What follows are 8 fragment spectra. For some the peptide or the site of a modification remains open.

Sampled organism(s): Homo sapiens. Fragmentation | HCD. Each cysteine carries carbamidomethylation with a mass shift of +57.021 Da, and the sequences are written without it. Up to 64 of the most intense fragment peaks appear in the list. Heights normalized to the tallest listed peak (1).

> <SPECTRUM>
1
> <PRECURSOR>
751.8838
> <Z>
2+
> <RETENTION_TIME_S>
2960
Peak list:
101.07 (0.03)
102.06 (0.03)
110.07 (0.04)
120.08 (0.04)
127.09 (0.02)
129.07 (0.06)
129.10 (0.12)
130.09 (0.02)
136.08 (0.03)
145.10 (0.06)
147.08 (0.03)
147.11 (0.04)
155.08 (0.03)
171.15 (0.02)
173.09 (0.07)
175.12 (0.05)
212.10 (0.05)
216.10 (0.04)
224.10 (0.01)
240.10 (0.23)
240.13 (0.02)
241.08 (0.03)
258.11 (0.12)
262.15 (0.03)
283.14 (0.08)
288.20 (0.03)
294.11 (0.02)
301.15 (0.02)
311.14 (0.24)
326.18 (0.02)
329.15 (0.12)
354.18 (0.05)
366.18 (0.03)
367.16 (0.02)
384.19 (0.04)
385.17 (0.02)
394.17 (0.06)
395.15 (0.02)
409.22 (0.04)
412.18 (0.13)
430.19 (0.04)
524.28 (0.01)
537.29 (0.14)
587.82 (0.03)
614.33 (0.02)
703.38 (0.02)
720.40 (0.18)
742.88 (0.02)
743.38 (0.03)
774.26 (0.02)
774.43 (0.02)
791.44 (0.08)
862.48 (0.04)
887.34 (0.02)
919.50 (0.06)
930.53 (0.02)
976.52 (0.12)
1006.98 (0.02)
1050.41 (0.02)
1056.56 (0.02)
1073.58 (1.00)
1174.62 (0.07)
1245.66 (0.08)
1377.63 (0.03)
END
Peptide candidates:
- Q(+0.98)QATPGGAAPTIFSR [90%]
- QQ(+0.98)ATPGGAAPTIFSR [5%]
Explained peaks (best match): 1073.58 is y11 | 311.14 is b3-18 | 240.10 is b2-18 | 720.40 is y6 | 537.29 is y11(2+) | 412.18 is b4-18 | 258.11 is b2 | 329.15 is b3 | 976.52 is y10 | 1245.66 is y13 | 283.14 is internal-PGGA | 791.44 is y7 | 173.09 is internal-AT | 1174.62 is y12 | 919.50 is y9 | 145.10 is internal-AT-28 | 129.07 is internal-GA | 354.18 is internal-PGGAA | 175.12 is y1 | 212.10 is internal-PGG | 430.19 is b4 | 120.08 is imm(F) | 409.22 is y3 | 862.48 is y8 | 102.06 is a1 | 587.82 is y12(2+) | 241.08 is b2-17 | 155.08 is internal-PG | 101.07 is imm(Q) | 262.15 is y2 | 1056.56 is y11-17 | 614.33 is y13-18(2+) | 127.09 is internal-PG-28 | 742.88 is precursor-18(2+) | 240.13 is internal-AAP | 301.15 is a3 | 703.38 is y6-17

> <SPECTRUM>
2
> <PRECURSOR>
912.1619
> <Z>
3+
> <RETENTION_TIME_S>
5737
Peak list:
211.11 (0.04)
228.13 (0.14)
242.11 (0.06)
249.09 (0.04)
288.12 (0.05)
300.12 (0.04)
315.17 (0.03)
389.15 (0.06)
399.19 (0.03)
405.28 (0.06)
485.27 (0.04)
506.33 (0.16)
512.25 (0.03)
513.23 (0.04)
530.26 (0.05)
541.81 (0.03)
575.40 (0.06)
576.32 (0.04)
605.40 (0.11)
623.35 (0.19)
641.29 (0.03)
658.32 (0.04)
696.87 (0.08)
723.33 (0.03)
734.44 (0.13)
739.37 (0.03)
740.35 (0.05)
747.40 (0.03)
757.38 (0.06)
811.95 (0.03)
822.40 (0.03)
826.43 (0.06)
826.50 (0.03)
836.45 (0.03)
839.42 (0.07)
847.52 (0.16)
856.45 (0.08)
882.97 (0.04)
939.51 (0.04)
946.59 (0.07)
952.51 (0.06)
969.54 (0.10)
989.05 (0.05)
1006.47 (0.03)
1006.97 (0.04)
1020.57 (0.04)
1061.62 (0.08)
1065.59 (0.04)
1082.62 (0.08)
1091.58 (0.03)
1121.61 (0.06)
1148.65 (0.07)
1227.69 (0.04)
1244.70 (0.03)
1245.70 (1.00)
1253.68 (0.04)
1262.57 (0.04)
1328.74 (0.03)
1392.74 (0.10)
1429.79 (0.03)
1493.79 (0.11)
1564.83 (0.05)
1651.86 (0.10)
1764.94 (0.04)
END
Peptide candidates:
- LNSNTQVVLLSATMPSDVLEVTKKF [90%]
Explained peaks: 228.13 is b2 | 969.54 is b9 | 856.45 is b8 | 1082.62 is b10 | 839.42 is b8-17 | 952.51 is b9-17 | 757.38 is b7 | 530.26 is b5 | 740.35 is b7-17 | 211.11 is b2-17 | 1065.59 is b10-17 | 658.32 is b6 | 300.12 is internal-PSD | 513.23 is b5-17 | 641.29 is b6-17 | 399.19 is internal-PSDV | 315.17 is b3 | 739.37 is b7-18 | 512.25 is b5-18 | 836.45 is y23(3+)

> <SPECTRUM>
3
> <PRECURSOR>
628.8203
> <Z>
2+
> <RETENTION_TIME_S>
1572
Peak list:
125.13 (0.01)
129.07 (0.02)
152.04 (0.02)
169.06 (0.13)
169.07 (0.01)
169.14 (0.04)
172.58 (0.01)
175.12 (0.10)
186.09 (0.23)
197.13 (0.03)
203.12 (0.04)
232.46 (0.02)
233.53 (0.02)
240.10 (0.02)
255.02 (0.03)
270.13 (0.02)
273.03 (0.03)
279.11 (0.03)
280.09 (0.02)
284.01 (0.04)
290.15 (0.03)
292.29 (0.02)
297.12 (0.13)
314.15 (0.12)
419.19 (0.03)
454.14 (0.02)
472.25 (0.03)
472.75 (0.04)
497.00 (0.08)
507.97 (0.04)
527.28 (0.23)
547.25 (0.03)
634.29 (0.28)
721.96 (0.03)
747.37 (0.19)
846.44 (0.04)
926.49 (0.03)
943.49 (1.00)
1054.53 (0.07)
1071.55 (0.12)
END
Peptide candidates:
- GQQPVISQEDR [99%]
Explained peaks: 943.49 is y8 | 634.29 is y5 | 186.09 is b2 | 527.28 is y9-18(2+) | 747.37 is y6 | 169.06 is b2-17 | 297.12 is b3-17 | 314.15 is b3 | 1071.55 is y9 | 175.12 is y1 | 1054.53 is y9-17 | 846.44 is y7 | 169.14 is internal-PV-28 | 419.19 is y3 | 197.13 is internal-PV | 547.25 is y4 | 290.15 is y2 | 472.25 is y8(2+)

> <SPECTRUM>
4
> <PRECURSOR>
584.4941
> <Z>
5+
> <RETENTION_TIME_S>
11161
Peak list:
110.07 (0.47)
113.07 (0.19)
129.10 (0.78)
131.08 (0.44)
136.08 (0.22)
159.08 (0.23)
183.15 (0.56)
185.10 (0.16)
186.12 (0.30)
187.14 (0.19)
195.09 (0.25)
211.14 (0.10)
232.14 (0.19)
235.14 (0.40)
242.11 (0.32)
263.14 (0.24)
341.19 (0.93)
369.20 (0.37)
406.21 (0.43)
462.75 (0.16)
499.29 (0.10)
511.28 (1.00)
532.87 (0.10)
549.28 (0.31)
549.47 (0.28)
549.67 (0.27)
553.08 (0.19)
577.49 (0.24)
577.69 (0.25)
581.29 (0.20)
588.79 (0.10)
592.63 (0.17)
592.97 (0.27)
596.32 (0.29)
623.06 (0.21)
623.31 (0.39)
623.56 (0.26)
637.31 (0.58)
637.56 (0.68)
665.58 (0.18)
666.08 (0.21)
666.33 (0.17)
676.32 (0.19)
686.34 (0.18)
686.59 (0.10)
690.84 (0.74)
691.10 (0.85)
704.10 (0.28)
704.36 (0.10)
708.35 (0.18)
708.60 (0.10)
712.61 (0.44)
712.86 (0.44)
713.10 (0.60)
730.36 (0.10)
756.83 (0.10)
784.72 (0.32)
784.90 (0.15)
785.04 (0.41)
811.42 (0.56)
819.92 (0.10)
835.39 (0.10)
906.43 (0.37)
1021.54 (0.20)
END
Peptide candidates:
- ASTIGHYDIN(+0.98)AHACVTGKPISQGGIHGR [55%]
- ASTIGHYDINAHACVTGKPISQGGIHGR picked at isotope +1 [35%]
Explained peaks (best match): 511.28 is y10(2+) | 341.19 is y10(3+) | 811.42 is y8 | 110.07 is imm(H) | 131.08 is a2 | 406.21 is y8(2+) | 369.20 is y3 | 242.11 is b3-18 | 784.72 is y22(3+) | 549.28 is b6-18 | 596.32 is y6 | 159.08 is b2 | 136.08 is imm(Y) | 1021.54 is y10 | 232.14 is y2 | 462.75 is y9(2+) | 185.10 is y3(2+) | 756.83 is b14(2+) | 730.36 is b7

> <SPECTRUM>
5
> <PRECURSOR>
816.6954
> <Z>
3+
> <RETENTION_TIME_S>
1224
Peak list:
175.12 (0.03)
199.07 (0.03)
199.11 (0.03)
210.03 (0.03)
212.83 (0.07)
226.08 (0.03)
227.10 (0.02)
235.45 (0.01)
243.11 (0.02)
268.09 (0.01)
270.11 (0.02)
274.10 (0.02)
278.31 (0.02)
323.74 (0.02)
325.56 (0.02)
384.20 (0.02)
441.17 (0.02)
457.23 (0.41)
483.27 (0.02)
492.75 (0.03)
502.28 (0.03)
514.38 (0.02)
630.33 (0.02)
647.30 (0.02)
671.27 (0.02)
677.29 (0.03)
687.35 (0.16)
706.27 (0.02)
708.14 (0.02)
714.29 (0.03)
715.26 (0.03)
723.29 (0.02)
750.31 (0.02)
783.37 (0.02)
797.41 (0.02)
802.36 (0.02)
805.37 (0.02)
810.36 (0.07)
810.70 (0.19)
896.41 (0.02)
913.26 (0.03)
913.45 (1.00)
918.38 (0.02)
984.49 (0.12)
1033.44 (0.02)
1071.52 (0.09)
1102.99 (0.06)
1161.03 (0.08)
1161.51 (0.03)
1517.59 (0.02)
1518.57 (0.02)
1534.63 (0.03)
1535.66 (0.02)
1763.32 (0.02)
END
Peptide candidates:
- QNSESGEKNEGSESAPEGQAQQR picked at isotope +1 [90%]
Explained peaks: 913.45 is y8 | 457.23 is y8(2+) | 810.70 is precursor-18(3+)+i | 687.35 is y6 | 984.49 is y9 | 1071.52 is y10 | 810.36 is precursor-18(3+) | 1102.99 is y21(2+) | 175.12 is y1 | 199.11 is internal-PE-28 | 492.75 is y9(2+) | 502.28 is y4 | 1534.63 is b15 | 715.26 is b7-17 | 226.08 is b2-17 | 1517.59 is b15-17 | 243.11 is b2 | 441.17 is b4-18 | 723.29 is b14-18(2+) | 896.41 is y8-17 | 630.33 is y5 | 227.10 is internal-PE

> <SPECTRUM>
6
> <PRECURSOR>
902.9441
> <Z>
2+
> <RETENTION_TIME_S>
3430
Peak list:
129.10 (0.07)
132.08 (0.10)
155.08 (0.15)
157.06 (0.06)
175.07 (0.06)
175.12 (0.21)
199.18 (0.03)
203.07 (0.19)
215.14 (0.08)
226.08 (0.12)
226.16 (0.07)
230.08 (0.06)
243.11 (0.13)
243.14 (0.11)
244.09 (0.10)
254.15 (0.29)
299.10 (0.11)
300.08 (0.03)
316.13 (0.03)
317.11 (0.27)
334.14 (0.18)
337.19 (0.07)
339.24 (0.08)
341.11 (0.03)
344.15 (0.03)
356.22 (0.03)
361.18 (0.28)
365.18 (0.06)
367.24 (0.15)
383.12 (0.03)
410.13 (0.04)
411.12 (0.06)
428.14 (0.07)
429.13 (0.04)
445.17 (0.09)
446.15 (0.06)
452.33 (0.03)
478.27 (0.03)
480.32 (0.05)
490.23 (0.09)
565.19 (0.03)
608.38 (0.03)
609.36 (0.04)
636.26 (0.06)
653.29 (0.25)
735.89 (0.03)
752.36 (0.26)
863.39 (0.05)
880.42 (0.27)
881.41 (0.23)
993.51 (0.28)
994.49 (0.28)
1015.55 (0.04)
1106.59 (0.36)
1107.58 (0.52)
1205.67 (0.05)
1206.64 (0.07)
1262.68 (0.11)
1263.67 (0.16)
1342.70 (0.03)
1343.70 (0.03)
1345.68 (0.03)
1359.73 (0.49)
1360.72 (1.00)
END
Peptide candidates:
- SDNQ(+0.98)PGVLIQVYEGER [75%]
- SDNQPGVLIQ(+0.98)VYEGER [20%]
Explained peaks (best match): 1359.73 is y12 | 1106.59 is y9 | 254.15 is internal-PGV | 993.51 is y8 | 361.18 is y3 | 317.11 is b3 | 880.42 is y7 | 752.36 is y6 | 653.29 is y5 | 175.12 is y1 | 203.07 is b2 | 155.08 is internal-PG | 367.24 is internal-PGVL | 1262.68 is y11 | 299.10 is b3-18 | 244.09 is internal-NQ(+0.98) | 490.23 is y4 | 428.14 is b4-18 | 636.26 is y5-17 | 446.15 is b4 | 175.07 is a2 | 230.08 is internal-DN | 480.32 is internal-PGVLI | 1205.67 is y10 | 863.39 is y7-17 | 429.13 is b4-17 | 300.08 is b3-17 | 1343.70 is y12-17+i | 735.89 is y13-18(2+) | 1342.70 is y12-17 | 608.38 is internal-PGVLIQ

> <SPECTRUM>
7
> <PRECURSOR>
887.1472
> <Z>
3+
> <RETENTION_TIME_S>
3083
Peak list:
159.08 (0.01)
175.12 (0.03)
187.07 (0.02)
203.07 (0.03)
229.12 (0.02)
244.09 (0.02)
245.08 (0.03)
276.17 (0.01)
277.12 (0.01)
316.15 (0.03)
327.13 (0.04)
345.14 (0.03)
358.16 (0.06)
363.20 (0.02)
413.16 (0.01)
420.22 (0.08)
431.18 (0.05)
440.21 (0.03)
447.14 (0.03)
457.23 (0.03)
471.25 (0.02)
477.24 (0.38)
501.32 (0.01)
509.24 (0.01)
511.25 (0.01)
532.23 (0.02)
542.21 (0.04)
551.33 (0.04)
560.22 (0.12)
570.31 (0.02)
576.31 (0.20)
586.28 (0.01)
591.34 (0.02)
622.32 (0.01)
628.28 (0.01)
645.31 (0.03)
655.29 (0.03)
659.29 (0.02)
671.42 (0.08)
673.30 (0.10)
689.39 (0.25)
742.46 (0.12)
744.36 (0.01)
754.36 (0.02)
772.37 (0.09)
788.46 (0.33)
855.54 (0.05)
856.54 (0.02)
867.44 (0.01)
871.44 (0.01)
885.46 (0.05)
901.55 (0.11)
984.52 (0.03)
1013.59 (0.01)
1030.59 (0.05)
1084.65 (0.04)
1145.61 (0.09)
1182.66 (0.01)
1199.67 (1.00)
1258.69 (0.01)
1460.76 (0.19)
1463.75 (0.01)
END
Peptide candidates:
- (+43.01)-KVLEDSDLKKSDIDEIVLVGGSTR [99%]
Explained peaks: 477.24 is y5 | 788.46 is y8 | 689.39 is y7 | 576.31 is y6 | 1460.76 is y14 | 901.55 is y9 | 1145.61 is y11 | 420.22 is y4 | 358.16 is internal-LED | 1030.59 is y10 | 431.18 is internal-DSDL | 316.15 is internal-SDL | 175.12 is y1 | 245.08 is internal-ED | 447.14 is internal-EDSD | 203.07 is internal-DS | 457.23 is internal-VLED | 363.20 is y3 | 229.12 is internal-DL | 471.25 is internal-IDEI | 276.17 is y2

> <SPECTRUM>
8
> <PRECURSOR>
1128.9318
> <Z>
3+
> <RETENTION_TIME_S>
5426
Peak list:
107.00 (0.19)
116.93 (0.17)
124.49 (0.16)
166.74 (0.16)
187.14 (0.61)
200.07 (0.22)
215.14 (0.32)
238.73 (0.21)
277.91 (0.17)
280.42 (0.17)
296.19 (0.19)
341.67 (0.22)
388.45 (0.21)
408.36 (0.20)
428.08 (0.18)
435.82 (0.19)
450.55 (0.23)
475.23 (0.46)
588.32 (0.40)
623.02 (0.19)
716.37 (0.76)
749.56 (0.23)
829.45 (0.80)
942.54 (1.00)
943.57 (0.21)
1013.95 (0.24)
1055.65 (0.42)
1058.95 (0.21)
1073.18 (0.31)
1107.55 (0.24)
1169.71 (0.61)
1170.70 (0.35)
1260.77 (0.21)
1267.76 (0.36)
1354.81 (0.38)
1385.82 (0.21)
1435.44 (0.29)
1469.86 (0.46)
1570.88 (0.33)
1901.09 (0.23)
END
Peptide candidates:
- (+42.01)-YRTIEELQNKILTATVDNANILLQIDNAR [55%]
Explained peaks: 942.54 is y8 | 829.45 is y7 | 716.37 is y6 | 475.23 is y4 | 588.32 is y5